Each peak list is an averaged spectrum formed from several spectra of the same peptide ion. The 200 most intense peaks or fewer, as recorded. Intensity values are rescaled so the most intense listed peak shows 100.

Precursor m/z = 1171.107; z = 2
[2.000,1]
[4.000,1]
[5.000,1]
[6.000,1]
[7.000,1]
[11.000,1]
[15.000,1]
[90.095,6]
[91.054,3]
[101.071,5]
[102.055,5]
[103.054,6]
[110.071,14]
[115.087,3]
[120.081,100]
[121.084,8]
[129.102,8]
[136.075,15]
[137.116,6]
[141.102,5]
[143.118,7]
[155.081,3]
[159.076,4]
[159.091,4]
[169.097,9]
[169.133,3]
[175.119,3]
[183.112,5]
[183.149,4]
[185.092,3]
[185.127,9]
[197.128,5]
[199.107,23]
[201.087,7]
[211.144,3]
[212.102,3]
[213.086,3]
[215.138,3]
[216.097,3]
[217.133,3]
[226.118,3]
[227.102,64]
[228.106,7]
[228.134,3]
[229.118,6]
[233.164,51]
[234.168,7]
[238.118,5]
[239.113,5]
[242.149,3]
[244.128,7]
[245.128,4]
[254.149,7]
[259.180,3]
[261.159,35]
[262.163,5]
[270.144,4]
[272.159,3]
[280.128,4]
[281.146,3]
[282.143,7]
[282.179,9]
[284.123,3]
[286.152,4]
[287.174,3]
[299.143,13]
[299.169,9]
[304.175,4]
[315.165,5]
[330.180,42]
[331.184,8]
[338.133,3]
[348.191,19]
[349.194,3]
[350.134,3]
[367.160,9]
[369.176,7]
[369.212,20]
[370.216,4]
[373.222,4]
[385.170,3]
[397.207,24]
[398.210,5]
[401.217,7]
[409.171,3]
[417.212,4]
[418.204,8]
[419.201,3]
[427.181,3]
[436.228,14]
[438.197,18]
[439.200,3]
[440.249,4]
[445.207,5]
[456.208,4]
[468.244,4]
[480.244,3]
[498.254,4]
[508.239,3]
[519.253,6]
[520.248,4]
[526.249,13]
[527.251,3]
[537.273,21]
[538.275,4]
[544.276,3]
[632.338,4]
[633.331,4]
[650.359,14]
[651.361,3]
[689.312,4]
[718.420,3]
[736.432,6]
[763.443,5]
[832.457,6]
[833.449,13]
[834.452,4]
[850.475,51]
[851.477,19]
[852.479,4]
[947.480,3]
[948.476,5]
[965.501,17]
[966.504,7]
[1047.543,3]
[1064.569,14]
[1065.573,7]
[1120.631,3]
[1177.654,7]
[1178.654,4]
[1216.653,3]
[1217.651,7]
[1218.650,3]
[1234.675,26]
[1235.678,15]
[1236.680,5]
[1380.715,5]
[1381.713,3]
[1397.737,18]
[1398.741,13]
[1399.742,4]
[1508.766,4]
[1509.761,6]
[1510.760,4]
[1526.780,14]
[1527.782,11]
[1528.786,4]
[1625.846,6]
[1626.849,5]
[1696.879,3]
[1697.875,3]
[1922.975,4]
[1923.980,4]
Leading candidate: FLSAPEAVEYGLVDSILTHR(+10.01)N
Confidence: 99%
PTMs: a heavy SILAC label on R20; Cleavages seen: 17 of 20; Protein: ATP-dependent Clp protease proteolytic subunit (clpP, P0A6G7); Location: 187-207
Assignments: y2 (299.169), y3 (436.228), y4 (537.273), y5 (650.359), y6 (763.443), y7 (850.475), y8 (965.501), y9 (1064.569), y10 (1177.654), y11 (1234.675), y12 (1397.737), y13 (1526.780), y14 (1625.846), y15 (1696.879), y17 (1922.975), b2 (261.159), b3 (348.191), y2-17 (282.143), y3-17 (419.201), y4-17 (520.248), y5-17 (633.331), y7-18 (832.457), y7-17 (833.449), y8-17 (948.476), y9-17 (1047.543), y11-18 (1216.653), y11-17 (1217.651), y12-17 (1380.715), y13-18 (1508.766), y13-17 (1509.761), b3-18 (330.180), b4-18 (401.217), a2 (233.164), internal AP-28 (141.102), internal SA (159.076), internal AP (169.097), internal LT-18 (197.128), internal PE-28 (199.107), internal EA (201.087), internal LT (215.138), internal PE (227.102), internal VE (229.118), internal TH (239.113), internal LSA-18 (254.149), internal LSA (272.159), internal HR(+10.01) (304.175), internal EYG (350.134), internal APEA (369.176), internal LSAP (369.212), internal SAPE (385.170), internal PEAV (397.207), internal PEAVE (526.249), internal PEAVEY (689.312), immonium E (102.055), immonium H (110.071), immonium F (120.081), immonium Y (136.075), immonium F isotope (121.084), internal PE isotope (228.106), a2 isotope (234.168), b2 isotope (262.163), b3-18 isotope (331.184), b3 isotope (349.194), internal LSAP isotope (370.216), internal PEAV isotope (398.210), internal PEAVE isotope (527.251), y4 isotope (538.275), y5 isotope (651.361), y7-17 isotope (834.452), y7 isotope (851.477), y7 2nd isotope (852.479), y8 isotope (966.504), y9 isotope (1065.573), y10 isotope (1178.654), y11-17 isotope (1218.650), y11 isotope (1235.678), y11 2nd isotope (1236.680), y12-17 isotope (1381.713), y12 isotope (1398.741), y12 2nd isotope (1399.742), y13-17 isotope (1510.760), y13 isotope (1527.782), y13 2nd isotope (1528.786), y14 isotope (1626.849), y15 isotope (1697.875), y17 isotope (1923.980)

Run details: Sample source (organism): Escherichia coli. Fragmentation was done with HCD.